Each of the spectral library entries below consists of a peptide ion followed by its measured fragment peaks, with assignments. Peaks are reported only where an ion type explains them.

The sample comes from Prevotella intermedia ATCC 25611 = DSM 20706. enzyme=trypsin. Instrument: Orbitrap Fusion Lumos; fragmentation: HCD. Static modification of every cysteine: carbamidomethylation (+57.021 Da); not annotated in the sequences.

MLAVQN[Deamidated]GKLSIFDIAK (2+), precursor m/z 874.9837
[
• 101.070 : 5 <imm. Q>
• 104.052 : 6 <imm. M>
• 129.102 : 15 <y1-18>
• 143.117 : 9 <internal-AV-28>
• 147.112 : 14 <y1>
• 171.113 : 7 <internal-AV>
• 217.136 : 42 <a2>
• 218.149 : 17 <y2>
• 228.134 : 6 <internal-VQ>
• 244.092 : 4 <internal-QN[Deamidated]>
• 245.131 : 55 <b2>
• 284.196 : 4 <internal-LAV>
• 299.169 : 6 <internal-AVQ>
• 316.168 : 100 <b3>
• 331.233 : 11 <y3>
• 387.242 : 20 <a4>
• 415.237 : 16 <b4>
• 446.262 : 9 <y4>
• 543.294 : 5 <b5>
• 546.326 : 5 <y10^2>
• 593.327 : 17 <y5>
• 603.840 : 6 <y11^2>
• 658.863 : 12 <y12-18^2>
• 659.358 : 16 <y12-17^2>
• 667.868 : 8 <y12^2>
• 706.411 : 6 <y6>
• 717.403 : 12 <y13^2>
• 752.921 : 19 <y14^2>
• 793.445 : 22 <y7>
• 906.526 : 12 <y8>
• 1034.622 : 5 <y9>
• 1091.642 : 26 <y10>
• 1206.669 : 50 <y11>
• 1316.708 : 6 <y12-18>
• 1317.702 : 29 <y12-17>
• 1334.726 : 18 <y12>
• 1433.791 : 9 <y13>
• 1504.839 : 7 <y14>
• 1505.830 : 7 <y14 M+1>
]
Reliability: 99%

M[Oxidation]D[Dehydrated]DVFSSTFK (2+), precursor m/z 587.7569
[
• 84.080 : 18 <imm. K-17>
• 120.080 : 100 <imm. F>
• 129.102 : 84 <y1-18>
• 130.086 : 50 <y1-17>
• 147.112 : 88 <y1>
• 245.058 : 11 <b2>
• 294.181 : 65 <y2>
• 360.086 : 19 <b3>
• 569.291 : 21 <y5>
• 578.748 : 18 <prec-18^2>
• 606.219 : 25 <b5>
• 675.241 : 13 <b6-18>
• 693.253 : 20 <b6>
• 716.360 : 43 <y6>
• 762.274 : 20 <b7-18>
• 780.285 : 16 <b7>
• 781.287 : 16 <b7 M+1>
• 853.339 : 17 <a8>
• 863.321 : 34 <b8-18>
• 881.330 : 49 <b8>
• 930.451 : 20 <y8>
• 1000.405 : 22 <a9>
• 1001.408 : 23 <a9 M+1>
• 1028.398 : 26 <b9>
]
Reliability: 90%

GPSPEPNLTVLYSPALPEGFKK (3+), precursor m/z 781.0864
[
• 120.080 : 12 <imm. F>
• 127.086 : 19 <a2>
• 129.102 : 22 <y1-18>
• 136.075 : 58 <imm. Y>
• 147.112 : 11 <y1>
• 155.081 : 25 <b2>
• 169.097 : 14 <internal-PA>
• 212.103 : 6 <internal-PN>
• 227.102 : 17 <internal-PE>
• 242.113 : 16 <b3>
• 249.160 : 6 <internal-LY-28>
• 256.129 : 11 <internal-SPA>
• 277.153 : 7 <internal-LY>
• 282.181 : 9 <internal-PAL>
• 325.187 : 7 <internal-PNL>
• 431.193 : 7 <internal-PEGF>
• 450.198 : 5 <b5-18>
• 468.208 : 8 <b5>
• 479.298 : 11 <y4>
• 493.787 : 32 <y9^2>
• 525.303 : 7 <internal-PNLTV>
• 537.302 : 13 <y10^2>
• 551.280 : 11 <internal-PEPNL>
• 559.286 : 15 <internal-PEGFK>
• 705.392 : 98 <y6>
• 792.385 : 9 <b8>
• 818.474 : 15 <y7>
• 875.425 : 11 <b9-18>
• 889.513 : 12 <y8>
• 893.434 : 14 <b9>
• 937.519 : 14 <y17^2>
• 938.024 : 19 <y17^2 M+1>
• 974.493 : 10 <b10-18>
• 975.485 : 8 <b10-17>
• 986.565 : 100 <y9>
• 992.504 : 41 <b10>
• 1050.565 : 17 <y19^2>
• 1073.598 : 46 <y10>
• 1087.573 : 8 <b11-18>
• 1094.090 : 9 <y20^2>
• 1105.585 : 31 <b11>
• 1236.662 : 40 <y11>
• 1268.643 : 7 <b12>
• 1338.667 : 5 <b13-17>
• 1349.747 : 18 <y12>
• 1355.687 : 7 <b13>
• 1448.801 : 10 <y13>
]
Reliability: 98%

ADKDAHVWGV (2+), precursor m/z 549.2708
[
• 84.081 : 12 <imm. K-17>
• 110.072 : 22 <imm. H>
• 118.087 : 7 <y1>
• 159.077 : 13 <a2>
• 159.092 : 83 <imm. W>
• 175.109 : 23 <y2>
• 187.072 : 12 <b2>
• 237.136 : 7 <internal-HV>
• 244.109 : 19 <internal-WG>
• 244.129 : 5 <internal-DK>
• 258.161 : 6 <internal-VW-28>
• 286.156 : 11 <internal-VW>
• 308.173 : 9 <internal-AHV>
• 319.650 : 19 <b6^2>
• 324.132 : 12 <internal-DAH>
• 361.189 : 34 <y3>
• 369.186 : 23 <b7^2>
• 423.202 : 17 <internal-DAHV>
• 430.196 : 9 <b4>
• 456.243 : 14 <y8^2>
• 460.258 : 7 <y4>
• 462.224 : 13 <b8^2>
• 490.736 : 24 <b9^2>
• 501.230 : 5 <b5>
• 513.758 : 9 <y9^2>
• 610.297 : 15 <a6>
• 620.281 : 5 <b6-18>
• 638.294 : 48 <b6>
• 709.367 : 24 <a7>
• 719.348 : 6 <b7-18>
• 737.364 : 100 <b7>
• 783.383 : 12 <y7>
• 911.476 : 7 <y8>
• 923.447 : 9 <b8>
]
Reliability: 99%